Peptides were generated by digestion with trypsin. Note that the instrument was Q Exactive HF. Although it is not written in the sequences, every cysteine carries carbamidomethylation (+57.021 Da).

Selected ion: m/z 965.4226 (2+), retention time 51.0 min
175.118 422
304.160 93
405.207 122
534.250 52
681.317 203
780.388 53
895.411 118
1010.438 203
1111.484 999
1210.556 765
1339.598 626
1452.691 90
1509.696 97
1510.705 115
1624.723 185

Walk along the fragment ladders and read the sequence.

The precursor ion at m/z 965.4226 carries charge 2+, so its neutral mass is 1928.831 Da.

The y-ion series, read from the C-terminus, with a start of 19.018 (water plus a proton):
y1 175.118: +156.100 = R
y2 304.160: +129.042 = E
y3 405.207: +101.047 = T
y4 534.250: +129.043 = E
y5 681.317: +147.067 = F
y6 780.388: +99.071 = V
y7 895.411: +115.023 = D
y8 1010.438: +115.027 = D
y9 1111.484: +101.046 = T
y10 1210.556: +99.072 = V
y11 1339.598: +129.042 = E
y12 1452.691: +113.093 = L/I
y13 1509.696: +57.005 = G
y14 1624.723: +115.027 = D
Remaining mass between the last y ion and MH+: 305.11 = a gap, left open

These steps get as far as <gap 305.11>DGLEVTDDVFETER, leaving the gaps open. Leu and Ile weigh the same, so both are written L.

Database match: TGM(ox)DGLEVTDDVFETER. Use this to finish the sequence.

TGM(ox) accounts for the 305.11 gap (calc. 305.105).
Its calculated mass is 1928.831 Da, and the precursor gives 1928.831.

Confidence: 99%
Peaks accounted for: 175.118 -> y1 | 304.160 -> y2 | 405.207 -> y3 | 534.250 -> y4 | 681.317 -> y5 | 780.388 -> y6 | 895.411 -> y7 | 1010.438 -> y8 | 1111.484 -> y9 | 1210.556 -> y10 | 1339.598 -> y11 | 1452.691 -> y12 | 1509.696 -> y13 | 1510.705 -> y13 13C | 1624.723 -> y14